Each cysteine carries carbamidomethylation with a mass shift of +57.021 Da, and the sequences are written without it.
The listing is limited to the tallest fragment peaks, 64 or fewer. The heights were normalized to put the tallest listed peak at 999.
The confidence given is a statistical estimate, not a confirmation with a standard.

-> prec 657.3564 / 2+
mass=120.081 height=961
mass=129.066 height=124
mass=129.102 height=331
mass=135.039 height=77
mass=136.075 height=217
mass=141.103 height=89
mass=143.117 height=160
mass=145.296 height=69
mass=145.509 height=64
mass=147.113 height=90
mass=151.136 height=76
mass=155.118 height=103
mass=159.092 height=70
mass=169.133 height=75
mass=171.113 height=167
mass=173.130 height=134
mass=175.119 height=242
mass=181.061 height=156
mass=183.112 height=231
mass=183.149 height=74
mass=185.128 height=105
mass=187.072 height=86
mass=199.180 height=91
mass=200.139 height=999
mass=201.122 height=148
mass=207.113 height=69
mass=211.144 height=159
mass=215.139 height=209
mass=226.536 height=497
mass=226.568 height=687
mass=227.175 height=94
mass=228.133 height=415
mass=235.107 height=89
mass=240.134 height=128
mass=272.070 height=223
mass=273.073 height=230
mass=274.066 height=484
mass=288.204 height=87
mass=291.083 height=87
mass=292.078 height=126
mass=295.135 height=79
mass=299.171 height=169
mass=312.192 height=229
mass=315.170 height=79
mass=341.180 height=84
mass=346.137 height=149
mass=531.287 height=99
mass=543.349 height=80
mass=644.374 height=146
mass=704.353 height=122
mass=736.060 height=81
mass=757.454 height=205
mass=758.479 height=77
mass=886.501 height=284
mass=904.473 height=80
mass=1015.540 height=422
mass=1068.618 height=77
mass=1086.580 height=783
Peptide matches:
- NLAEEIINELR | 0.50
- NLAEELINELR | 0.50
Matched peaks, assuming the first: 200.14 = a2, 1086.58 = y9, 1015.54 = y8, 228.13 = b2, 886.50 = y7, 175.12 = y1, 757.45 = y6, 299.17 = b3, 644.37 = y5, 531.29 = y4, 288.20 = y2

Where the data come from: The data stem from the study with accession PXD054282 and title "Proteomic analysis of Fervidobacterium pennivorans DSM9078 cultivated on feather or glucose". Origin (species): Fervidobacterium pennivorans DSM 9078. Conditions of this sample: strain: DSM 9078; genome: CP003260. Proteolysis was carried out with trypsin. Which instrument? Orbitrap Exploris 480.